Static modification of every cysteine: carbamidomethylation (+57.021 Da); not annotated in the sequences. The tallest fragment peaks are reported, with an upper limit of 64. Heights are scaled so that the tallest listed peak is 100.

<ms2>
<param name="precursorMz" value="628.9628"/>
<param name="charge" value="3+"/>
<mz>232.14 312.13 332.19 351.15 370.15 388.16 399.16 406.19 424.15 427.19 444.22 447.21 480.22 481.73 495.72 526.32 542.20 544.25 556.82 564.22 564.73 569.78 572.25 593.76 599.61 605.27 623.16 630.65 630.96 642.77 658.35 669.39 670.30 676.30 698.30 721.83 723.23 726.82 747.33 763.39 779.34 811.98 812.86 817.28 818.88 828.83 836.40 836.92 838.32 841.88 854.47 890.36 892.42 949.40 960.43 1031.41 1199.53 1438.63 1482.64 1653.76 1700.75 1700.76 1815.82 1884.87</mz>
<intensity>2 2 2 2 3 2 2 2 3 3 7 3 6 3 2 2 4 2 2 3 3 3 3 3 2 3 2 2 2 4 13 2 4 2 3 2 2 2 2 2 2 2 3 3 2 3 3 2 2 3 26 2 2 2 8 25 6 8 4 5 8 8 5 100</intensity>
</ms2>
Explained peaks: 232.14 = y2 +GR | 444.22 = y4 +PD | 658.35 = y6 +TL | 854.47 = y8 +PV | 698.30 = y13++ | 1482.64 = y14 +S | 1700.76 = y16 +FA | 1031.41 = b10 | 1653.76 = b16 | 427.19 = y4-NH3 | 495.72 = y9-NH3++ | 841.88 = y16-H2O++ | 1884.87 = precursor
Putative peptide: AIFASGSPFDPVTLPDGR with a calcium ion in place of two protons (+37.947 Da) (unlocalised), tentative, 40% or anything else, tentative, 60%

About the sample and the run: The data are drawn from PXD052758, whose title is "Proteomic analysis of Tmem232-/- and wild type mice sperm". Sampled organism(s): Mus musculus. Conditions of this sample: material: sperm from caudal epididymis; time: 8 weeks old; multiplexed genotypes: Tmem232 knockout and wild type. Protease used: trypsin. Measured on timsTOF Pro. Peaks come from MaxQuant's processed lists, in which most multiply charged fragments are given as 1+.